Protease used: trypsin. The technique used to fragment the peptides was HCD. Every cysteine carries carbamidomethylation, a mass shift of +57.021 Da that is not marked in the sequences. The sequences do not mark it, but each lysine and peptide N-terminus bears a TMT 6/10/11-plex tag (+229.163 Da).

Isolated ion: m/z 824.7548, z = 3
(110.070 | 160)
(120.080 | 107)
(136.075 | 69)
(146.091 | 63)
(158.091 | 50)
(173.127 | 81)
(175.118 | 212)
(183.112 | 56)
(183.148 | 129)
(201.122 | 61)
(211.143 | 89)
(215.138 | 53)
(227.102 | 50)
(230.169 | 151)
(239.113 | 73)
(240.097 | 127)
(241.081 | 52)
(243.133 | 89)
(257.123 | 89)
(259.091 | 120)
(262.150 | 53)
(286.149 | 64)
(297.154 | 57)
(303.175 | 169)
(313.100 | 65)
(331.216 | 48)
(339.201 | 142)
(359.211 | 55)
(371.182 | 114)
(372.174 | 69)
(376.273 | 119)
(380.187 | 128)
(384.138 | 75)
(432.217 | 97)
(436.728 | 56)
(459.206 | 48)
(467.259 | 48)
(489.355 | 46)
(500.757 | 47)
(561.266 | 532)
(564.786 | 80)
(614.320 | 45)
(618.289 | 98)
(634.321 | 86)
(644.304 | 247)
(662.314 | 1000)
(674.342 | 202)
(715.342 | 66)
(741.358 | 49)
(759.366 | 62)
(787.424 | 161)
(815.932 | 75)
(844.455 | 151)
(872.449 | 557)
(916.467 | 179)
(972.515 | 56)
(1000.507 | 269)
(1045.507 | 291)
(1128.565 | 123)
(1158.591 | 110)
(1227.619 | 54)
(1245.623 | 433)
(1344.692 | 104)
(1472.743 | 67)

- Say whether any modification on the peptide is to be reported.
  None.

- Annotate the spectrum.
  - y1-NH3, 158.09
- int. SI-CO, 173.13
- y1, 175.12
- int. SI-H2O, 183.11
- int. PL-CO, 183.15
- int. SI, 201.12
- int. PL, 211.14
- int. IE-CO, 215.14
- tag ion, 230.17
- int. EE-H2O, 241.08
- int. IE, 243.13
- int. QQ, 257.12
- int. EE, 259.09
- y2-NH3, 286.15
- y2, 303.18
- a1, 331.22
- int. PLQ, 339.20
- b1, 359.21
- int. IEE, 372.17
- y3, 432.22
- int. SIEE, 459.21
- int. PLQQ, 467.26
- b3, 561.27
- a4, 634.32
- b4-H2O, 644.30
- b4, 662.31
- y5, 674.34
- b5-H2O, 741.36
- b5, 759.37
- y6, 787.42
- a6, 844.46
- b6, 872.45
- y7, 916.47
- a7, 972.52
- b7, 1000.51
- y8, 1045.51
- b8, 1128.57
- y9, 1158.59
- y10, 1245.62
- y11, 1344.69
- y12, 1472.74

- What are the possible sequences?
  ESDTPLQQVSIEEILEEQR (0.99)

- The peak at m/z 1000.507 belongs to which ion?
  m/z 1000.507 is labelled b7, which refers to the first 7 residues (ESDTPLQ), charge 1+.

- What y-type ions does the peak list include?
  y1, y2, y3, y5, y6, y7, y8, y9, y10, y11 and y12.

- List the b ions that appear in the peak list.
  b1, b3, b4, b5, b6, b7 and b8.

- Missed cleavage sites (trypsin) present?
  Zero.